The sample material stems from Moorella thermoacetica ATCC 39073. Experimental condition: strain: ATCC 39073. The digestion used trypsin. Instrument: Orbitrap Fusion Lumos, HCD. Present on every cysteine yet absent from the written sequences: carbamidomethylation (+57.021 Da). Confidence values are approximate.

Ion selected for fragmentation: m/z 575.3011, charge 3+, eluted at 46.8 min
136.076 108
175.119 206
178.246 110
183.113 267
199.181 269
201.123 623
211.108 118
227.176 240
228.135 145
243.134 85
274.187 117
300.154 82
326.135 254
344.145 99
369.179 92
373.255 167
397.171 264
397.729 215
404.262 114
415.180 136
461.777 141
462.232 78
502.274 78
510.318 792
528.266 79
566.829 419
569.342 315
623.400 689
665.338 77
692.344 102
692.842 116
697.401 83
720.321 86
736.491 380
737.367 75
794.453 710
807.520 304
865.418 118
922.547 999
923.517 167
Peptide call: GAVIPAADGQAGVFHTGR (low)
Neutral mass: 1722.881 Da
Fragment matches:
y1 175.119
b3 228.135
y14^2 M+1 692.842
y14^2 692.344
y5-H2O^2 300.154
Likely interfering peptide: EVDALIHVVR/2 at m/z 575.83, with y2 274.187, b3 344.145, y3 373.255, b4 415.180, y4 510.318, b5 528.266, y5 623.400, y7 807.520, y8 922.547